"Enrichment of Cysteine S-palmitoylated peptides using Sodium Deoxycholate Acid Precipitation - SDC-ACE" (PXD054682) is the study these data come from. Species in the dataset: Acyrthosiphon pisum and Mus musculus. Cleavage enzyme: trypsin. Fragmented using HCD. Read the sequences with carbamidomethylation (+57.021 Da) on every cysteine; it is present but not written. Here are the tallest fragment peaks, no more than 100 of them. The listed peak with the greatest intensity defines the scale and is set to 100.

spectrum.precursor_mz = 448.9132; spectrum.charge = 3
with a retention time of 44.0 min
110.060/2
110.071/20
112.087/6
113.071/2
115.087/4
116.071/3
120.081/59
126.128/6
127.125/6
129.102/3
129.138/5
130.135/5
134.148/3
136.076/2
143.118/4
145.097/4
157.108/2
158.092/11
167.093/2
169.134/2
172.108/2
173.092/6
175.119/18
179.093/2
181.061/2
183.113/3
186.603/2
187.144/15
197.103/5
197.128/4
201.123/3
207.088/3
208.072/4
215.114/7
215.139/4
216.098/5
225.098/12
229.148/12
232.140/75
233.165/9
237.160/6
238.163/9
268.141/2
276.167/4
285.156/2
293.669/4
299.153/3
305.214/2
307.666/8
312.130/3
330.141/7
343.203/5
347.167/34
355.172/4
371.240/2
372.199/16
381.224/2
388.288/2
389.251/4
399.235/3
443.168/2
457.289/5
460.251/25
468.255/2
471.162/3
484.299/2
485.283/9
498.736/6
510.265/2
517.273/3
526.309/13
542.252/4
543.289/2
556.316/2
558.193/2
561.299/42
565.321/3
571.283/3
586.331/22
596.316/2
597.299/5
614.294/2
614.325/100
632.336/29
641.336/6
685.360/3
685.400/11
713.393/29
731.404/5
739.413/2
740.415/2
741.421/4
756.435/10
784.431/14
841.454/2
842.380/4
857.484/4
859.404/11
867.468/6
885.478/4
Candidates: {"SQRIEVATLDGR": 0.99}
Formula: C55H97N19O20 | Mass error: +1.5 ppm | Cleavages seen: 10 of 11 | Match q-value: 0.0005 | Species: Mus musculus | Precursor neutral mass: 1343.718 Da
Fragment matches: 112.09 immonium R-17, 145.10 int. AT-28, 157.11 y1-18, 158.09 y1-17, 173.09 int. AT, 175.12 y1, 186.60 b3^2, 187.14 int. TL-28, 197.13 int. TL-18, 215.11 y2-17, 215.14 int. TL, 216.10 b2, 232.14 y2, 299.15 b5-17^2, 307.67 b5^2, 330.14 y3-17, 347.17 y3, 355.17 b3-17, 372.20 b3, 381.22 int. RIE-18, 399.24 int. RIE, 457.29 a4, 460.25 y4, 468.26 b4-17, 485.28 b4, 543.29 y5-18, 556.32 y10-18^2, 561.30 y5, 565.32 y10^2, 586.33 a5, 596.32 b5-18, 597.30 b5-17, 614.33 b5, 632.34 y6, 685.40 a6, 713.39 b6, 731.40 y7, 756.44 a7, 784.43 b7, 857.48 a8, 867.47 b8-18, 885.48 b8